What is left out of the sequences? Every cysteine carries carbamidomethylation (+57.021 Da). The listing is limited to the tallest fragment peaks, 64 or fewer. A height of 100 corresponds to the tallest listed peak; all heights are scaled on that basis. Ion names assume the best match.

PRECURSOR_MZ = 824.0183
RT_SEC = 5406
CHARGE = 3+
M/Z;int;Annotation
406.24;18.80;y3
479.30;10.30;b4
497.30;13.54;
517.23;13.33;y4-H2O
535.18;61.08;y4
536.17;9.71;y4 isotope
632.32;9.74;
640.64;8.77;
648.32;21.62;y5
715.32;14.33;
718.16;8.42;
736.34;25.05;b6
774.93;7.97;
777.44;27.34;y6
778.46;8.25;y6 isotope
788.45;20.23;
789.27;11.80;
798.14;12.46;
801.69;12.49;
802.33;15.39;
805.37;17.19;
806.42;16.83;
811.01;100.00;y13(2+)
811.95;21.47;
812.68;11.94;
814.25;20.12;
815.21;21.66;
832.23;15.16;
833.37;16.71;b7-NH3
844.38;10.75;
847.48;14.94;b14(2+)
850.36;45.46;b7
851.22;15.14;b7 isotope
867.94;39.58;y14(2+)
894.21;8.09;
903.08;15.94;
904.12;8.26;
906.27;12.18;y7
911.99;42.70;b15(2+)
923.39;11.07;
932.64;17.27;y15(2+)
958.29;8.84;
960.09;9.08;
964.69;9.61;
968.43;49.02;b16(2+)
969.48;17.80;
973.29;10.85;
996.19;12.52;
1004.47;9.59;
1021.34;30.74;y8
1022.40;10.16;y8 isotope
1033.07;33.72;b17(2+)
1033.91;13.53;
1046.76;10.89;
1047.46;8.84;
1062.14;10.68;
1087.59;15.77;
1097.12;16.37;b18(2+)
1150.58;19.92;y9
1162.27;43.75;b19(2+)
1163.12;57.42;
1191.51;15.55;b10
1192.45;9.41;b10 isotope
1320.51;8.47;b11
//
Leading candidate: TYLTQENPDEEEDEEIEQMK
Certainty: high
Mods: none | Cleavages seen: 14 of 19 | Order not fixed by the main ion series: T1-T4, P8-E10

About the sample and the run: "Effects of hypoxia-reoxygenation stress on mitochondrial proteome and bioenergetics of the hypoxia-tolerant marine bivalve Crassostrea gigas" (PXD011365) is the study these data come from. The sample was sourced from Magallana gigas. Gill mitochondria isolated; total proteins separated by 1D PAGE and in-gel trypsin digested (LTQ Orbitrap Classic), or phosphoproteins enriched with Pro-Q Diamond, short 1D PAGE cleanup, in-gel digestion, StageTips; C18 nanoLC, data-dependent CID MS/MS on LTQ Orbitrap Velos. Sample details: material: gill mitochondria; extract: phosphoprotein-enriched mitochondrial proteins. The digestion used trypsin. Fragmentation method: CID. The fragment scans are low resolution (about ±0.5 m/z).